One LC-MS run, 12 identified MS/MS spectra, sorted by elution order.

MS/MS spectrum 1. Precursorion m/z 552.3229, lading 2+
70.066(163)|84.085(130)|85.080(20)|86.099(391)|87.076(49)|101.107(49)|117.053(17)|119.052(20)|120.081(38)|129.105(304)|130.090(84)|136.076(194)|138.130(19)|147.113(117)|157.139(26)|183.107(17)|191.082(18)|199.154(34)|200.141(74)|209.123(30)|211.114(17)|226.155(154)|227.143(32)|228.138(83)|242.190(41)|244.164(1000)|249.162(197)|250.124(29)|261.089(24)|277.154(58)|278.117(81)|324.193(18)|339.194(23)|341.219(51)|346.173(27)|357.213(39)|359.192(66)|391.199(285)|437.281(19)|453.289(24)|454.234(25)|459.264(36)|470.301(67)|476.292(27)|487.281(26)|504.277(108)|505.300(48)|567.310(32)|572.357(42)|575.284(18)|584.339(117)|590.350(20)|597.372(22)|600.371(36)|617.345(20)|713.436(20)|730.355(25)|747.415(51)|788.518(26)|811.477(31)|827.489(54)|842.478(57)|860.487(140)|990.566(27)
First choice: IYNLIKDPK, probability 0.99
Formula: C52H86N12O14
Calculated monoisotopic mass: 1102.6386 Da
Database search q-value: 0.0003
Order not fixed by the main ion series: none
What each peak is: 147.113: y1, 244.164: y2, 359.192: y3, 487.281: y4, 600.371: y5, 713.436: y6, 827.489: y7, 990.566: y8, 277.154: b2, 391.199: b3, 504.277: b4, 617.345: b5, 860.487: b7, 129.105: y1-H2O, 130.090: y1-NH3, 226.155: y2-H2O, 227.143: y2-NH3, 842.478: b7-H2O, 249.162: a2, 476.292: a4, 200.141: internal NL-CO, 228.138: internal NL, 242.190: internal IK, 278.117: internal YN, 341.219: internal NLI, 357.213: internal IKD, 470.301: internal LIKD, 70.066: imm. P, 86.099: imm. L/I, 101.107: imm. K, 136.076: imm. Y

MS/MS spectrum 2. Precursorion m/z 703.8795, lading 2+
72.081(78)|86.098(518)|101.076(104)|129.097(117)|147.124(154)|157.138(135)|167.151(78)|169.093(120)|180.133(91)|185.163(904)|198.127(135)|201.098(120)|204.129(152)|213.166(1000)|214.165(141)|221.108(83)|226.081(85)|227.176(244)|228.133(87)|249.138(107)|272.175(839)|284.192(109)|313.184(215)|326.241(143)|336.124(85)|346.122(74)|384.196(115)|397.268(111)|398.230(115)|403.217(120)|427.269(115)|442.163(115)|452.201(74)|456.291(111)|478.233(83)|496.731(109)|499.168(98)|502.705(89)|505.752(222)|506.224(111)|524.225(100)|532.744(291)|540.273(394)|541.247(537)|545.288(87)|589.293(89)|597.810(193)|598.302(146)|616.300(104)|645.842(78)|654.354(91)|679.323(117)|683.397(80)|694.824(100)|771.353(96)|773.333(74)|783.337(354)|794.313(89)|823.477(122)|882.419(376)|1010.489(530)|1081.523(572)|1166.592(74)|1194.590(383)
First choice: VIIAQVNEHMPR, probability 0.99
Formula: C61H103N19O17S
Calculated monoisotopic mass: 1405.7500 Da
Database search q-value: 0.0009
Order not fixed by the main ion series: N7-E8, P11-R12
What each peak is: 272.175: y2, 403.217: y3, 540.273: y4, 783.337: y6, 882.419: y7, 1010.489: y8, 505.752: y8(2+), 1081.523: y9, 541.247: y9(2+), 1194.590: y10, 597.810: y10(2+), 654.354: y11(2+), 213.166: b2, 326.241: b3, 397.268: b4, 496.731: y8-H2O(2+), 532.744: y9-NH3(2+), 589.293: y10-NH3(2+), 645.842: y11-NH3(2+), 185.163: a2, 227.176: internal II, 228.133: internal QV, 313.184: internal IAQ, 72.081: imm. V, 86.098: imm. L/I, 214.165: b2+i, 598.302: y10(2+)+i

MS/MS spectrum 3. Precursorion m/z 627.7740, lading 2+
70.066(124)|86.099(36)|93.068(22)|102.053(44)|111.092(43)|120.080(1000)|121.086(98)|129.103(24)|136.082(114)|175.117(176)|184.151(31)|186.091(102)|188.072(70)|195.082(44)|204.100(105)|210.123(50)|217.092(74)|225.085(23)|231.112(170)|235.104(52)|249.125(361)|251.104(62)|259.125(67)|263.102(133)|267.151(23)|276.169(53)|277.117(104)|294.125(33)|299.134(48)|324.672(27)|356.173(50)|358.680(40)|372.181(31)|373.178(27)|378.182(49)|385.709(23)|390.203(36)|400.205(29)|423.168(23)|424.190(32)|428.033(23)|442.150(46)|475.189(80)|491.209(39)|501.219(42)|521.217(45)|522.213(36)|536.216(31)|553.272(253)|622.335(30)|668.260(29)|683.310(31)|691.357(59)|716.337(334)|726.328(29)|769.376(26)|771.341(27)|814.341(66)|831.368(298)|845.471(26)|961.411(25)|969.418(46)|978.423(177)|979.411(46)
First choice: EFFDYYNTR, probability 0.99
Formula: C59H75N13O18
Calculated monoisotopic mass: 1253.5353 Da
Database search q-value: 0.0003
Order not fixed by the main ion series: E1-F2
What each peak is: 175.117: y1, 276.169: y2, 390.203: y3, 553.272: y4, 716.337: y5, 358.680: y5(2+), 831.368: y6, 978.423: y7, 277.117: b2, 424.190: b3, 979.411: b7, 373.178: y3-NH3, 814.341: y6-NH3, 521.217: b4-H2O, 961.411: b7-H2O, 102.053: a1, 249.125: a2, 235.104: internal FD-CO, 263.102: internal FD, 120.080: imm. F, 121.086: imm. F+i

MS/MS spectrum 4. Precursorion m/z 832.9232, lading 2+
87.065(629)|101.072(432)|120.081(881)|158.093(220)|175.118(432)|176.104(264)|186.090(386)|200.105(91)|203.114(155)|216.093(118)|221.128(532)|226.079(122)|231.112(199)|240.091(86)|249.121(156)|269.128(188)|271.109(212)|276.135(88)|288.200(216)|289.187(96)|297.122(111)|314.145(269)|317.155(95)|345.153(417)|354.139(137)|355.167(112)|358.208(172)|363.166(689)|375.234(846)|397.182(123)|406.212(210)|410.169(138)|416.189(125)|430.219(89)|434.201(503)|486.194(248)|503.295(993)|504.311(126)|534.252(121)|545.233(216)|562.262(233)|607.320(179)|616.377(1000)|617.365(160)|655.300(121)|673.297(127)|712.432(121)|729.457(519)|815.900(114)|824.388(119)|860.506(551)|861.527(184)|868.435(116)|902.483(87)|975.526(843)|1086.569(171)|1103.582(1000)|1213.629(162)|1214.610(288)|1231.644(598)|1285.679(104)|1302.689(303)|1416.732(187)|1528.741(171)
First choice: FTNAQQDMLLQSLR, probability 0.99
Formula: C71H117N21O23S
Calculated monoisotopic mass: 1663.8352 Da
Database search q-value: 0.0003
Order not fixed by the main ion series: F1-T2
What each peak is: 175.118: y1, 288.200: y2, 375.234: y3, 503.295: y4, 616.377: y5, 729.457: y6, 860.506: y7, 975.526: y8, 1103.582: y9, 1231.644: y10, 1302.689: y11, 1416.732: y12, 249.121: b2, 363.166: b3, 434.201: b4, 562.262: b5, 158.093: y1-NH3, 358.208: y3-NH3, 712.432: y6-NH3, 1086.569: y9-NH3, 1213.629: y10-H2O, 1214.610: y10-NH3, 607.320: y10-H2O(2+), 1285.679: y11-NH3, 231.112: b2-H2O, 345.153: b3-H2O, 416.189: b4-H2O, 545.233: b5-NH3, 673.297: b6-NH3, 221.128: a2, 406.212: a4, 186.090: internal NA, 200.105: internal AQ, 216.093: internal TN, 314.145: internal NAQ, 101.072: imm. Q, 120.081: imm. F

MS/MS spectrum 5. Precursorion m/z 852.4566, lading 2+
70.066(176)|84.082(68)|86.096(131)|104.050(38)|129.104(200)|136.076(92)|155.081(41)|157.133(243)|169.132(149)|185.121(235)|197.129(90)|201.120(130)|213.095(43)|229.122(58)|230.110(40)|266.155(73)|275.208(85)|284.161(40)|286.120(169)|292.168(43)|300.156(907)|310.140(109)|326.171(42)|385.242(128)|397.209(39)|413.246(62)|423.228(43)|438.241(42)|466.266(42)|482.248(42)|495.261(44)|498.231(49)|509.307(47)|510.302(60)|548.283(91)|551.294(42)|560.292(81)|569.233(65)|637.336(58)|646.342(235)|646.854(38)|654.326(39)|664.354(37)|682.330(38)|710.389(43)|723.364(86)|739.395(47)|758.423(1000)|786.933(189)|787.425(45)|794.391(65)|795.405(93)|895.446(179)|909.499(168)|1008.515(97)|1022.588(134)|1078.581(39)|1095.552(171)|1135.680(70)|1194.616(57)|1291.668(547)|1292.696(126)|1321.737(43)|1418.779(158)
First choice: AIDLPVSITAYHTFR, probability 0.99
Formula: C79H122N20O22
Calculated monoisotopic mass: 1702.9043 Da
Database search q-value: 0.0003
Order not fixed by the main ion series: A1-D3, T13-R15
What each peak is: 423.228: y3, 560.292: y4, 723.364: y5, 794.391: y6, 895.446: y7, 1008.515: y8, 1095.552: y9, 548.283: y9(2+), 1194.616: y10, 1291.668: y11, 646.342: y11(2+), 300.156: b3, 413.246: b4, 510.302: b5, 637.336: y11-H2O(2+), 157.133: a2, 385.242: a4, 169.132: internal PV-CO, 197.129: internal PV, 201.120: internal SI, 229.122: internal ID, 284.161: internal PVS, 326.171: internal DLP, 70.066: imm. P, 86.096: imm. L/I, 136.076: imm. Y, 646.854: y11(2+)+i

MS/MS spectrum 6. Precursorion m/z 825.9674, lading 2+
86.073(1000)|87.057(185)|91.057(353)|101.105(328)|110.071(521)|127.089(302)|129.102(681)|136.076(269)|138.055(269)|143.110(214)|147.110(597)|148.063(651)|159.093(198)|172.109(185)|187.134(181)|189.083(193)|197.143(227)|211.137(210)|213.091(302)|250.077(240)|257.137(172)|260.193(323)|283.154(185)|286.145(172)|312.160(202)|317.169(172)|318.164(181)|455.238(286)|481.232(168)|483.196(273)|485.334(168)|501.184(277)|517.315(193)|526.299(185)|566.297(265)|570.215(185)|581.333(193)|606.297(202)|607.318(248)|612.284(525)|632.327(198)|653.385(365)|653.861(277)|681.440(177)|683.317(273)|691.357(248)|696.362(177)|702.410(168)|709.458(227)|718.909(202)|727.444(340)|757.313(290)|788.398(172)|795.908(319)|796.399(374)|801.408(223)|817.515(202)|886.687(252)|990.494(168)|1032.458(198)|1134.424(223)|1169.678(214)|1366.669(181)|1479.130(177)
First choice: LTMHEAIKPLAWLK, probability 0.99
Formula: C78H127N19O18S
Calculated monoisotopic mass: 1649.9327 Da
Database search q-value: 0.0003
Order not fixed by the main ion series: L1-T2, H4-E5, P9-L10, A11-W12
What each peak is: 147.110: y1, 260.193: y2, 517.315: y4, 727.444: y6, 653.385: y11(2+), 718.909: y12(2+), 612.284: b5, 683.317: b6, 796.399: b7, 696.362: b12(2+), 129.102: y1-H2O, 101.105: imm. K, 110.071: imm. H, 159.093: imm. W

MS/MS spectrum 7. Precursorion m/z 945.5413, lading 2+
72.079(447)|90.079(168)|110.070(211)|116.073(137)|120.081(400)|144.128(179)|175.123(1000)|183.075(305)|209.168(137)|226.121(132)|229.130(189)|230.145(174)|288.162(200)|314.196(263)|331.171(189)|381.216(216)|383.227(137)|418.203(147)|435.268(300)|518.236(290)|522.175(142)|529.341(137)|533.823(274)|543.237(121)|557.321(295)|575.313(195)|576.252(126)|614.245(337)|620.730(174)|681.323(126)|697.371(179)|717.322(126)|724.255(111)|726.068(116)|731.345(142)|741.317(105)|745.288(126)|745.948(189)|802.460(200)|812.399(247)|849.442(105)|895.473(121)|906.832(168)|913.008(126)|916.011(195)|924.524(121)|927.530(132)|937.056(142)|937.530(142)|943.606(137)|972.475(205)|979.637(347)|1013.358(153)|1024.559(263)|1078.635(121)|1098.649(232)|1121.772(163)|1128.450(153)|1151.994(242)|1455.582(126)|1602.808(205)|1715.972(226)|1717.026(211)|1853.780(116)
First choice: SLSLRPVLLVAPPEQDR, probability 0.90
Formula: C84H144N24O25
Calculated monoisotopic mass: 1889.0734 Da
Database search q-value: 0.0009
Order not fixed by the main ion series: S1-S3, L4-R5, P6-L8, A11-E14, Q15-D16
What each peak is: 175.123: y1, 418.203: y3, 812.399: y7, 1024.559: y9, 288.162: b3, 557.321: b5, 979.637: b9, 1715.972: b16, 383.227: b4-H2O, 937.056: precursor-NH3(2+), 72.079: imm. V

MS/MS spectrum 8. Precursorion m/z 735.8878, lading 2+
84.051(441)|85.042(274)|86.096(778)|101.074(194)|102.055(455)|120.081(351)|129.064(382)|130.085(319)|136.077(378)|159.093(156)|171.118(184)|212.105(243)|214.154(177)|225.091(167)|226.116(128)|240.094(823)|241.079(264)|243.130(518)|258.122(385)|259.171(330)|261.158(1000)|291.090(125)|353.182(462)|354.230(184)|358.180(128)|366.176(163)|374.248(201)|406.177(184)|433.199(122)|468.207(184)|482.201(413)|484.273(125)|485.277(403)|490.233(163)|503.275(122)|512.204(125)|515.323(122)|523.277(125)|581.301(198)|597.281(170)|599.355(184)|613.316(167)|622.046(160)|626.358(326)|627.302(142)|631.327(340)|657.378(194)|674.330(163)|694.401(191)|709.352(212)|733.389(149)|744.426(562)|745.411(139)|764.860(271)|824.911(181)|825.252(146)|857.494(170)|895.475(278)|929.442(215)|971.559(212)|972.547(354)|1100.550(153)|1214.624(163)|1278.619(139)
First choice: EQLENILQEIGGK, probability 0.99
Formula: C63H107N17O23
Calculated monoisotopic mass: 1469.7726 Da
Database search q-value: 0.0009
Order not fixed by the main ion series: E1-E4, G11-K13
What each peak is: 261.158: y3, 374.248: y4, 503.275: y5, 631.327: y6, 744.426: y7, 857.494: y8, 971.559: y9, 130.085: y1-NH3, 485.277: y5-H2O, 613.316: y6-H2O, 240.094: b2-H2O, 241.079: b2-NH3, 353.182: b3-H2O, 709.352: b6-H2O, 102.055: a1, 484.273: internal ILQE, 86.096: imm. L/I, 101.074: imm. Q

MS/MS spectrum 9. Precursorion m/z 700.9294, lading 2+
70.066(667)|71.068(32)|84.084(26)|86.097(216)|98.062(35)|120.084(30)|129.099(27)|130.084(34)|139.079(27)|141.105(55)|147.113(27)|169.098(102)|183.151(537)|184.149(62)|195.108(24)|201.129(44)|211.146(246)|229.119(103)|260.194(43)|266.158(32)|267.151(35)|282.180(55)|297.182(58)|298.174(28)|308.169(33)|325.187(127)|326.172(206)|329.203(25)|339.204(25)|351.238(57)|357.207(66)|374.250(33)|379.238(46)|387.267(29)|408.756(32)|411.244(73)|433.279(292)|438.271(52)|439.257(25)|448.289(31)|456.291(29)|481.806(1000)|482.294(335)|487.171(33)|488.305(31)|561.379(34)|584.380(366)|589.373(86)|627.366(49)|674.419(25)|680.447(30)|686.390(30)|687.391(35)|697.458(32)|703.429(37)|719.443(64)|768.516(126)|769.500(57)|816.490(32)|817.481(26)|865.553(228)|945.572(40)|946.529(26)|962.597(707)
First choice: IDPLPPALPINIK, probability 0.99
Formula: C67H113N15O17
Calculated monoisotopic mass: 1399.8439 Da
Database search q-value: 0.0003
Order not fixed by the main ion series: I1-D2, P6-A7, P9-N11
What each peak is: 147.113: y1, 260.194: y2, 584.380: y5, 697.458: y6, 865.553: y8, 433.279: y8(2+), 962.597: y9, 481.806: y9(2+), 229.119: b2, 326.172: b3, 439.257: b4, 817.481: b8, 129.099: y1-H2O, 130.084: y1-NH3, 357.207: y3-NH3, 680.447: y6-NH3, 945.572: y9-NH3, 686.390: b7-H2O, 298.174: a3, 141.105: internal PA-CO, 169.098: internal PA, 183.151: internal PL-CO, 211.146: internal PL, 282.180: internal PAL, 325.187: internal PIN, 379.238: internal LPPA, 438.271: internal LPIN, 589.373: internal PLPPAL, 70.066: imm. P, 86.097: imm. L/I, 71.068: imm. P+i

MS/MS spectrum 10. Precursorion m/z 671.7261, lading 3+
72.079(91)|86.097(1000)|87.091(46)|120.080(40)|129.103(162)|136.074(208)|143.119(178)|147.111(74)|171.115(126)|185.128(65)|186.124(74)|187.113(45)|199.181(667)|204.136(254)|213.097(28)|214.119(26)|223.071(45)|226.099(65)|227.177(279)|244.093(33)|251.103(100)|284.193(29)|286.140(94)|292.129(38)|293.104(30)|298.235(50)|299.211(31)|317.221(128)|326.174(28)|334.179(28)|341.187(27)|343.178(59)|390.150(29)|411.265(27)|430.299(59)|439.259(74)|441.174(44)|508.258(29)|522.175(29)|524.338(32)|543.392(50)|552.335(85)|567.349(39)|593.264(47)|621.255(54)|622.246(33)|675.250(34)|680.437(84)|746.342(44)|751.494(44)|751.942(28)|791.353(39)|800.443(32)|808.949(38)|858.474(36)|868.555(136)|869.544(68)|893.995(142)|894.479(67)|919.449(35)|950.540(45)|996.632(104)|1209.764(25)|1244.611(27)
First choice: LLAVDYENVKPDILLLGK, probability 0.99
Formula: C94H157N21O27
Calculated monoisotopic mass: 2012.1558 Da
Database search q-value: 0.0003
Order not fixed by the main ion series: D5-E7, N8-V9, P11-I13
What each peak is: 147.111: y1, 204.136: y2, 317.221: y3, 430.299: y4, 543.392: y5, 868.555: y8, 996.632: y9, 1209.764: y11, 808.949: y14(2+), 858.474: y15(2+), 893.995: y16(2+), 950.540: y17(2+), 227.177: b2, 129.103: y1-H2O, 186.124: y2-H2O, 187.113: y2-NH3, 299.211: y3-H2O, 800.443: y14-NH3(2+), 199.181: a2, 143.119: internal AV-CO, 171.115: internal AV, 185.128: internal LA, 214.119: internal NV, 244.093: internal EN, 284.193: internal LAV, 286.140: internal AVD, 326.174: internal PDI, 341.187: internal KPD, 439.259: internal PDIL, 552.335: internal PDILL, 72.079: imm. V, 86.097: imm. L/I, 136.074: imm. Y, 869.544: y8+i

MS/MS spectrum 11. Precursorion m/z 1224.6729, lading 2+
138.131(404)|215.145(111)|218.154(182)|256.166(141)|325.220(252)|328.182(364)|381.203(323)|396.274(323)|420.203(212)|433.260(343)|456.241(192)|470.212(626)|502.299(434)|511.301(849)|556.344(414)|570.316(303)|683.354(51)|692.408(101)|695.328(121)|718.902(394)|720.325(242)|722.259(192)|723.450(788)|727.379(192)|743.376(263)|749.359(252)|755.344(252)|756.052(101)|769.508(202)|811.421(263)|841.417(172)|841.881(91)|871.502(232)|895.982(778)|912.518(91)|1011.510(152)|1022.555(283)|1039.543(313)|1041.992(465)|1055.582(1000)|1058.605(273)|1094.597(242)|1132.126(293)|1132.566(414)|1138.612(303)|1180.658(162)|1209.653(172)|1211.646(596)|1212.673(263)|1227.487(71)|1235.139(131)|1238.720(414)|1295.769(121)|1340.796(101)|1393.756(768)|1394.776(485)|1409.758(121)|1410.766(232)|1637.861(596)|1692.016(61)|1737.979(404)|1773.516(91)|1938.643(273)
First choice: KGPLDSNVEVVVGVPSIYLTYAK, probability 0.99
Formula: C113H182N26O34
Calculated monoisotopic mass: 2447.3312 Da
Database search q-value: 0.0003
Order not fixed by the main ion series: K1-G2, P3-L4, S6-V8, E9-V10, G13-V14, P15-S16, I17-T20, A22-K23
What each peak is: 218.154: y2, 381.203: y3, 871.502: y7, 1055.582: y9, 1211.646: y11, 1409.758: y13, 1637.861: y15, 1132.126: y21(2+), 396.274: b4, 511.301: b5, 811.421: b8, 1039.543: b10, 1138.612: b11, 1393.756: b14, 695.328: b7-NH3, 1022.555: b10-NH3, 256.166: internal VVG, 328.182: internal VEV, 1394.776: b14+i

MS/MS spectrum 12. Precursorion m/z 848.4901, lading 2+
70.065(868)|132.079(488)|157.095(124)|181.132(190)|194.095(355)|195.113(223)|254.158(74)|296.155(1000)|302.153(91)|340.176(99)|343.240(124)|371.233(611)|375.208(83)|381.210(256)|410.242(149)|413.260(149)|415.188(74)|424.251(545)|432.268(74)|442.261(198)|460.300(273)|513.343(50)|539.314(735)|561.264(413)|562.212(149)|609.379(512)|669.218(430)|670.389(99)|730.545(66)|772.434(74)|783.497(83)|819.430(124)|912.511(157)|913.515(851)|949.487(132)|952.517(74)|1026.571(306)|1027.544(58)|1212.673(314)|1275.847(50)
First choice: ITGVLWLNFLPPTPK, probability 0.90
Formula: C84H130N18O19
Calculated monoisotopic mass: 1694.9760 Da
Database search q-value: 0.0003
Order not fixed by the main ion series: I1-V4, N8-L10, P12-K15
What each peak is: 442.261: y4, 539.314: y5, 913.515: y8, 1026.571: y9, 1212.673: y10, 371.233: b4, 670.389: b6, 783.497: b7, 424.251: y4-H2O, 254.158: b3-H2O, 1027.544: b9-NH3, 157.095: internal GV, 195.113: internal PP, 296.155: internal PPT, 413.260: internal LWL, 70.065: imm. P

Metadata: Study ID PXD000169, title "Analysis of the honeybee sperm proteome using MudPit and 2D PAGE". The sample was sourced from Apis mellifera. Experimental condition: material: sperm; time: adult male, 2-3 weeks after emergence; method: MudPIT, strong cation exchange then C18, Agilent QTOF. Proteolysis: trypsin.